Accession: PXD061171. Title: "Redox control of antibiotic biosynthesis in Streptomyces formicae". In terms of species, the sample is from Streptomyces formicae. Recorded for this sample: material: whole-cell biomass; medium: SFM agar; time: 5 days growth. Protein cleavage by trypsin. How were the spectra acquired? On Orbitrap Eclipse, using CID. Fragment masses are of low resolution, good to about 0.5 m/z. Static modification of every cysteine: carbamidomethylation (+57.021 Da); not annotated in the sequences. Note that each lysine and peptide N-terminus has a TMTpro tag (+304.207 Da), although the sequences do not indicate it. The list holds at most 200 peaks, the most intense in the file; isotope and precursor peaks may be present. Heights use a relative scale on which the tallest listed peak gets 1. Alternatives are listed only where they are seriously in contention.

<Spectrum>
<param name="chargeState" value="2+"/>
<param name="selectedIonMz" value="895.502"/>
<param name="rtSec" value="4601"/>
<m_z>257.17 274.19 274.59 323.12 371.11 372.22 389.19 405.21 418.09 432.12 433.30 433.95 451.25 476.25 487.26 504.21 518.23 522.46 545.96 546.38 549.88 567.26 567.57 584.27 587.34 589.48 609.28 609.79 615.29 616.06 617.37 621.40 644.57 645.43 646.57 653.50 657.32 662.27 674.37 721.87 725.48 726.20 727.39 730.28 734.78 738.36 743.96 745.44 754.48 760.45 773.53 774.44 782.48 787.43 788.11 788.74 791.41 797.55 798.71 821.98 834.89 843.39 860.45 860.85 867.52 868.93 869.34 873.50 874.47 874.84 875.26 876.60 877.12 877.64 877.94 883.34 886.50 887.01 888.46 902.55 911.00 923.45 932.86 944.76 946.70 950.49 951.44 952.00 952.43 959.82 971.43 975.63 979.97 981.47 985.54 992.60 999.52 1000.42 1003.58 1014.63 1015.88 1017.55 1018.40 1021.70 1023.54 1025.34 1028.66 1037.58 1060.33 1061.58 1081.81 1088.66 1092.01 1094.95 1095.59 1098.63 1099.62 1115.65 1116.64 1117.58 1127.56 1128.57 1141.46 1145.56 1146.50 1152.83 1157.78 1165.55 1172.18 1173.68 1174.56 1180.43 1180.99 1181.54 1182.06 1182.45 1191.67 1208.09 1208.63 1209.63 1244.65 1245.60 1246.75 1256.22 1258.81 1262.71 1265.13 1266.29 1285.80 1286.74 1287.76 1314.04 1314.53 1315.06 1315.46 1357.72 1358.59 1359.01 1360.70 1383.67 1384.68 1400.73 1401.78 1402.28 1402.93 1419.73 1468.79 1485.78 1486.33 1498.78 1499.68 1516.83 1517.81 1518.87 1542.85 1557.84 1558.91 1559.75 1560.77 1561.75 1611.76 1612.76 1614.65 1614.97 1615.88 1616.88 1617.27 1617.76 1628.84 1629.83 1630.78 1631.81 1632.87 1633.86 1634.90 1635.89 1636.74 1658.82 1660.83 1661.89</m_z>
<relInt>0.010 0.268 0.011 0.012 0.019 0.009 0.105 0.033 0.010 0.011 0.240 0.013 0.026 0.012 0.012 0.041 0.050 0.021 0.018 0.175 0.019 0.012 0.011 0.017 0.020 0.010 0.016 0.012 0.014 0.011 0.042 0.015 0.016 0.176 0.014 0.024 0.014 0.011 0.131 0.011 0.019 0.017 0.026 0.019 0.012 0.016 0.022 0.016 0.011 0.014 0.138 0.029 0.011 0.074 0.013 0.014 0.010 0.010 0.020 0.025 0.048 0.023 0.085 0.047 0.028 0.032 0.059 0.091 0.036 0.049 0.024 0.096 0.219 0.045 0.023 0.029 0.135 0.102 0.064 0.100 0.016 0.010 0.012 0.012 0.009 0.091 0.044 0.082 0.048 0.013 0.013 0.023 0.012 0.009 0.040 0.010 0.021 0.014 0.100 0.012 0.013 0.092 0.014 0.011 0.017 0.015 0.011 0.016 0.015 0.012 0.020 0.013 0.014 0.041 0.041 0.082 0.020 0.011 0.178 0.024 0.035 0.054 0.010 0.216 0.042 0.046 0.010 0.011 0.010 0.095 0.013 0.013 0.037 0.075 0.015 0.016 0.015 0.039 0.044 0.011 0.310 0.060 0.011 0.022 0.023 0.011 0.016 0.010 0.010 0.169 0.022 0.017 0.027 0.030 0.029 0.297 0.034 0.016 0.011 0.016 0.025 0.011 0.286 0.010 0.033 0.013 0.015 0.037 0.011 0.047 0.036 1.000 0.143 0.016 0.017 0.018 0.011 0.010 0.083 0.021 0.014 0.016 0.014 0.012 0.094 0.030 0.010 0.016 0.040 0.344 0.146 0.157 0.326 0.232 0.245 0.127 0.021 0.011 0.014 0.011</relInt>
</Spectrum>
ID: QIVQETLGIDDVR
Confidence: 99%
Modified residues: only the fixed ones
Formula: C71[13C]7H133N19[15N]2O26
Matched intensity: 51%
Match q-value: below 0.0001
From protein: Xanthine dehydrogenase, molybdenum binding subunit (KY5_3098c, A0A291Q9C1)
Organism: Streptomyces formicae
Order not fixed by the main ion series: none
Assignments: 1516.83: b11, 1244.65: y11, 1357.72: y12, 1401.78: b10, 274.19: y2, 433.30: b1, 1145.56: y10, 1116.64: b7, 645.43: b3, 546.38: b2, 1286.74: b9, 1517.81: b11 M+1, 773.53: b4, 886.50: p-H2O 2+, 674.37: y6, 389.19: y3, 902.55: b5, 1003.58: b6, 1173.68: b8, 1615.88: b12, 1017.55: y9, 1098.63: b7-H2O, 787.43: y7, 888.46: y8, 1245.60: y11 M+1, 1128.57: y10-NH3, 1498.78: b11-H2O, 1146.50: y10 M+1, 617.37: y5, 504.21: y4, 985.54: b6-H2O, 1499.68: b11-H2O M+1, 1127.56: y10-H2O, 1358.59: y12 M+1, 405.21: a1, 1616.88: b12 M+1, 774.44: b4 M+1, 1384.68: b10-NH3, 1117.58: b7 M+1, 1258.81: a9, 975.63: a6, 1287.76: b9 M+1, 999.52: y9-H2O, 1018.40: y9 M+1, 1000.42: y9-H2O M+1, 646.57: b3 M+1, 1174.56: b8 M+1